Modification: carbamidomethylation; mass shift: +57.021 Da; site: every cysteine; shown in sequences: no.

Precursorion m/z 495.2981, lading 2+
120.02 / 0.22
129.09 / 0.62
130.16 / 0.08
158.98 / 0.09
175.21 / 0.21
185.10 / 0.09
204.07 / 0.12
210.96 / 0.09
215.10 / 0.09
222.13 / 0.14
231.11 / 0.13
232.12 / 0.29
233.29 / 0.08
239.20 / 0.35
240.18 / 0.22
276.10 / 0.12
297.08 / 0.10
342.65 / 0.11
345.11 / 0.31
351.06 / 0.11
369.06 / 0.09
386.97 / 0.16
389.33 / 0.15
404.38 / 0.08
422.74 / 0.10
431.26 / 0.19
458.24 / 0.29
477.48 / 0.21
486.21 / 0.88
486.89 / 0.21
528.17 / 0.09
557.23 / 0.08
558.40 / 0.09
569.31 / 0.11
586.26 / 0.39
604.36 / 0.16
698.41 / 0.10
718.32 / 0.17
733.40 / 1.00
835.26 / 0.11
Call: QKFQILGR
Chance of being right: 99%
Alternatives: nothing close
Chemical formula: C45H76N14O11
Explained intensity: 53%
Precursor neutral mass: 988.582 Da
Stretches of unproven order: none
Identified fragments: y6 at 733.40; precursor-H2O^2 at 486.21; y5 at 586.26; b2-H2O at 239.20; y3 at 345.11; y2 at 232.12; y4 at 458.24; immonium F at 120.02; y1 at 175.21; y7^2 at 431.26; y5-NH3 at 569.31; y2-NH3 at 215.10

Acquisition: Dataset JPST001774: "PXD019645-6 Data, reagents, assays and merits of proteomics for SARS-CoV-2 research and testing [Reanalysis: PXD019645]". The data also support Vero E6 genome annotation and spectral libraries for DIA and PRM assays of viral proteins. Digestion was done with trypsin. The peptides were measured on Orbitrap Fusion Lumos. Fragments were measured at unit resolution, so match them within 0.5 m/z.